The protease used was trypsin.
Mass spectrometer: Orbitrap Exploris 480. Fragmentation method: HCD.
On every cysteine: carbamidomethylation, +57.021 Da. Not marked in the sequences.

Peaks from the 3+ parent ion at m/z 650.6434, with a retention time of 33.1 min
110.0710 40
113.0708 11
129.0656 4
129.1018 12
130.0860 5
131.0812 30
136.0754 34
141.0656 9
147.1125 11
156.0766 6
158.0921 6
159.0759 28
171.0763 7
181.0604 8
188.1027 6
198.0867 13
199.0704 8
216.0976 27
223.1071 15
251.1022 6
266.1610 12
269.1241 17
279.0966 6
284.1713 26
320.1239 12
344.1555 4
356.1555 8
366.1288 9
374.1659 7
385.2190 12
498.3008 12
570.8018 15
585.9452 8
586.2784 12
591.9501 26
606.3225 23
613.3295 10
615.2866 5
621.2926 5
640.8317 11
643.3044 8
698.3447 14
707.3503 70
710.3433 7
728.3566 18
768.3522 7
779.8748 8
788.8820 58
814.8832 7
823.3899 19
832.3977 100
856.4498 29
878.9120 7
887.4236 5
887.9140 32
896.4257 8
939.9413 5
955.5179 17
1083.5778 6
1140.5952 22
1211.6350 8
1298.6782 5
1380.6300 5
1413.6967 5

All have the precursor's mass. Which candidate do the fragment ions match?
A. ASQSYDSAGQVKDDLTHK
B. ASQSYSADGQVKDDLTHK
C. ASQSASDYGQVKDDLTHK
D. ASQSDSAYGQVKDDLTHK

Result: A, ASQSYDSAGQVKDDLTHK. Count the b and y ions that match: 22 for A, 19 for B, 17 for C and 17 for D.

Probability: 99%
Interpreted peaks:
- y15++, 832.3977
- y13++, 707.3503
- y14++, 788.8820
- imm(H), 110.0710
- imm(Y), 136.0754
- y16-NH3++, 887.9140
- a2+, 131.0812
- y7+, 856.4498
- b2+, 159.0759
- int(SQ), 216.0976
- y2+, 284.1713
- y11++, 606.3225
- y10+, 1140.5952
- y15-H2O++, 823.3899
- y6+, 728.3566
- b3-H2O+, 269.1241
- y8+, 955.5179
- y10++, 570.8018
- int(SY-CO), 223.1071
- y13-H2O++, 698.3447
- int(SQ-H2O), 198.0867
- y2-H2O+, 266.1610
- y4+, 498.3008
- y3+, 385.2190
- y1-H2O+, 129.1018
- y1+, 147.1125
- y12-H2O++, 640.8317
- y5+, 613.3295
- b2-H2O+, 141.0656
- int(SYD), 366.1288
- y14-H2O++, 779.8748
- b4-H2O+, 356.1555
- y16++, 896.4257
- y11+, 1211.6350
- b4+, 374.1659
- y6-H2O+, 710.3433
- int(SY), 251.1022
- int(SQ-CO), 188.1027
- y9+, 1083.5778
- int(YD), 279.0966
- y17++, 939.9413
- y16-H2O++, 887.4236
- y13+, 1413.6967
- y1-NH3+, 130.0860
- y12+, 1298.6782
- int(AG), 129.0656
- int(SAGQ), 344.1555